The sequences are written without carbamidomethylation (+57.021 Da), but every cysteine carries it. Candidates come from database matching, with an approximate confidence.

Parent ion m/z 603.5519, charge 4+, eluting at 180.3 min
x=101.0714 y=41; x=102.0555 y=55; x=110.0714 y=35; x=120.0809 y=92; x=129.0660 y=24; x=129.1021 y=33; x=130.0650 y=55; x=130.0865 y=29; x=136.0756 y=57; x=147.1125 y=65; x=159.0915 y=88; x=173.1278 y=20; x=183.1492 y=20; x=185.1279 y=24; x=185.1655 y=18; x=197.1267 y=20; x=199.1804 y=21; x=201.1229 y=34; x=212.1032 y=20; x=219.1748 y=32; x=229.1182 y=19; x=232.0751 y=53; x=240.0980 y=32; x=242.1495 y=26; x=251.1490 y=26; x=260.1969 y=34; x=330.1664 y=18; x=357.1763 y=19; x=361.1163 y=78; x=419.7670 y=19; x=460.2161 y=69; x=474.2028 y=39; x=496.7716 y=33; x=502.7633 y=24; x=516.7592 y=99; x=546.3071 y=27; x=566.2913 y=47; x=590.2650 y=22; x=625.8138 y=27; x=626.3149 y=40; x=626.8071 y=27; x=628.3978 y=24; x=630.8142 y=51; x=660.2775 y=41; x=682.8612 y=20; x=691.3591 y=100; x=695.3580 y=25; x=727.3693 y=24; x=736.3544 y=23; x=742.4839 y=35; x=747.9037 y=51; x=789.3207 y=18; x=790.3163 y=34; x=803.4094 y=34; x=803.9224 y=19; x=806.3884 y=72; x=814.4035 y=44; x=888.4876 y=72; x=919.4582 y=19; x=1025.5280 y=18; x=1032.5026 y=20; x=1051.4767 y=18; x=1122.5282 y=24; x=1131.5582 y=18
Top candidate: ACELWEQILQDHPTDMLALK
P(correct): 99%
Mods: only the fixed ones | Chemical formula: C106H167N27O33S2 | Cleavages seen: 11 of 19 | Order taken from the database: A1-C2, L9-D11, P13-A18
Fragment matches:
- 147.1125: y1
- 260.1969: y2
- 888.4876: y8
- 1025.5280: y9
- 691.3591: y12++
- 747.9037: y13++
- 727.3693: y18+++
- 232.0751: b2
- 361.1163: b3
- 474.2028: b4
- 660.2775: b5
- 789.3207: b6
- 129.1021: y1-H2O
- 130.0865: y1-NH3
- 625.8138: y11-H2O++
- 626.3149: y11-NH3++
- 803.4094: y14-NH3++
- 357.1763: internal LQD
- 101.0714: imm(Q)
- 102.0555: imm(E)
- 110.0714: imm(H)
- 159.0915: imm(W)

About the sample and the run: The sample was taken from Homo sapiens. Conditions of this sample: material: prostate tissue, FFPE radical prostatectomy; extract: whole cell protein extract, FASP digest; method: super-SILAC spike-in, SAX fractionation, Q Exactive. The proteins underwent trypsin digestion. Peptide fragmentation: HCD.